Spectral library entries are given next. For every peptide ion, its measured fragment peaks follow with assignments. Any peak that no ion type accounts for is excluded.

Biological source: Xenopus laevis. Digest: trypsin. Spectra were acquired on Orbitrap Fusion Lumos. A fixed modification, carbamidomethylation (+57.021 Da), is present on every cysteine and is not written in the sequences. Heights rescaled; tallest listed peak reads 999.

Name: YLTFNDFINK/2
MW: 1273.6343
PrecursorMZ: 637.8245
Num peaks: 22
120.0806 111 immonium F
129.1021 171 y(1)-H2O
130.0860 37 y(1)-NH3
136.0755 999 immonium Y
147.1126 95 y(1)
187.1441 74 internal LT-CO
197.1288 17 internal LT-H2O
215.1394 54 internal LT
244.1296 53 y(2)-NH3
249.1600 947 a(2)
261.1562 222 y(2)
262.1188 13 internal FN
277.1552 278 b(2)
360.1936 28 b(3)-H2O
374.2411 81 y(3)
377.1465 55 internal FND
378.2032 55 b(3)
478.1948 28 internal TFND
521.3090 45 y(4)
750.3795 67 y(6)
897.4502 60 y(7)
998.4976 137 y(8)
ID confidence: 99%

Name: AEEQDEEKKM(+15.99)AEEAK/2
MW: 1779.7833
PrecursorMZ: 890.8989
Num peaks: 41
101.0707 67 immonium Q
102.0549 115 immonium E
129.1020 415 y(1)-H2O
130.0860 140 y(1)-NH3
147.1126 326 y(1)
173.0918 576 a(2)
200.1387 88 y(2)-H2O
201.0867 999 b(2)
218.1497 752 y(2)
240.0978 266 internal EQ-H2O
241.0819 71 internal EE-H2O
244.0927 60 internal QD
245.0770 88 internal DE
258.1086 209 internal EQ
259.0927 100 internal EE
312.1196 71 b(3)-H2O
329.1819 293 y(3)-H2O
330.1295 357 b(3)
347.1933 251 y(3)
355.1247 192 internal EQD-H2O
373.1358 156 internal EQD
374.1212 58 internal DEE
458.1894 54 b(4)
476.2350 133 y(4)
502.1752 60 internal EEQD
547.2720 172 y(5)
556.1876 45 b(5)-NH3
573.2153 125 b(5)
630.3080 196 y(6)-CH4SO
694.3089 147 y(6)
758.4023 162 y(7)-CH4SO
822.4049 107 y(7)
858.8986 427 precursor-CH4SO++
881.8950 72 precursor-H2O++
886.5012 92 y(8)-CH4SO
950.4980 112 y(8)
1015.5430 53 y(9)-CH4SO
1087.4910 68 b(9)
1208.5770 50 y(10)
1241.5730 53 b(11)-CH4SO
1323.6140 69 y(11)
ID confidence: 99%

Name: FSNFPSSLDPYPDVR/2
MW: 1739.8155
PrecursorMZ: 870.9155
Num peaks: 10
120.0804 534 immonium F
175.1183 243 y(1)
235.1068 161 b(2)
274.1871 999 y(2)
331.1416 181 b(3)-H2O
349.1504 360 b(3)
486.2702 134 y(4)
500.2349 152 internal PSSLD
746.3806 593 y(6)
1245.6060 133 y(11)
ID confidence: 99%

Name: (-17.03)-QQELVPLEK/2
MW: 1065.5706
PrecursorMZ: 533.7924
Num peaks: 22
101.0711 33 immonium Q
102.0548 106 immonium E
129.1023 60 y(1)-H2O
147.1125 149 y(1)
183.1492 73 internal PL-CO
197.1265 50 internal VP
211.1444 84 internal PL
212.1028 176 a(2)
223.0715 61 b(2)-NH3
240.0975 862 b(2)
258.1444 187 y(2)-H2O
276.1559 218 y(2)
340.1864 186 internal PLE
341.1436 84 a(3)
352.1124 140 b(3)-NH3
369.1404 850 b(3)
389.2415 68 y(3)
482.2245 202 b(4)
486.2925 999 y(4)
585.3621 204 y(5)
698.4423 55 y(6)
827.4806 47 y(7)
ID confidence: 99%

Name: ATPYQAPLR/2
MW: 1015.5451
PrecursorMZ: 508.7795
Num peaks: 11
101.0707 130 immonium Q
136.0755 308 immonium Y
145.0969 999 a(2)
173.0918 676 b(2)
175.1188 461 y(1)
385.2546 238 y(3)
422.7379 278 y(7)++
456.2920 450 y(4)
584.3511 654 y(5)
747.4100 257 y(6)
844.4631 407 y(7)
ID confidence: 99%

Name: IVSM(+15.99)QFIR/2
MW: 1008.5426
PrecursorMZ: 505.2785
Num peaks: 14
175.1190 120 y(1)
185.1649 999 a(2)
213.1599 219 b(2)
235.0748 36 internal SM(+15.99)
288.2041 34 y(2)
300.1921 15 b(3)
435.2750 31 y(3)
546.3093 14 y(4)-NH3
563.3339 57 y(4)
710.3694 21 y(5)
733.4025 184 y(6)-CH4SO
797.4017 219 y(6)
832.4730 30 y(7)-CH4SO
896.4728 46 y(7)
ID confidence: 99%